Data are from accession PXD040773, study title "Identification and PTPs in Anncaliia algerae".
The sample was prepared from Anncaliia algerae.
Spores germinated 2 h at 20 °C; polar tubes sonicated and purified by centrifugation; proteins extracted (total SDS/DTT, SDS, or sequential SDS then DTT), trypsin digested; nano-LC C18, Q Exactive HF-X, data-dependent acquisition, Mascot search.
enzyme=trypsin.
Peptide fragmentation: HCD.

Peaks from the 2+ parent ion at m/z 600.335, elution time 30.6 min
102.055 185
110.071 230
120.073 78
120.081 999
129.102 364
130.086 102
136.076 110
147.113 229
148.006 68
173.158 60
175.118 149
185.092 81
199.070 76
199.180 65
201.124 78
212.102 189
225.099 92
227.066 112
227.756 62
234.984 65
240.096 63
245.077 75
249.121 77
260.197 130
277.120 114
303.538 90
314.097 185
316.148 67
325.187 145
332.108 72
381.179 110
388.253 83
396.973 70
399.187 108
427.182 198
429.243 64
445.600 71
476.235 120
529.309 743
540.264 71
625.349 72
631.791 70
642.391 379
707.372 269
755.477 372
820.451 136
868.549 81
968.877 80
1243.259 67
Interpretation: EDSLLLPSGIR
Conf.: 99%
Mods: none
Explained intensity: 35%
Bonds covered: 6 of 10
Protein match: acetate--CoA ligase (H312_00033, A0A059F595)
Protein positions: 367-377
Protein's organism: Anncaliia algerae
Residues the ladder does not order: E1-D2, P7-I10
Matched peaks:
- 175.12: y(1)
- 529.31: y(5)
- 642.39: y(6)
- 755.48: y(7)
- 868.55: y(8)
- 245.08: b(2)
- 332.11: b(3)
- 227.07: b(2)-H2O
- 314.10: b(3)-H2O
- 427.18: b(4)-H2O
- 540.26: b(5)-H2O
- 102.06: a(1)
- 316.15: DSL internal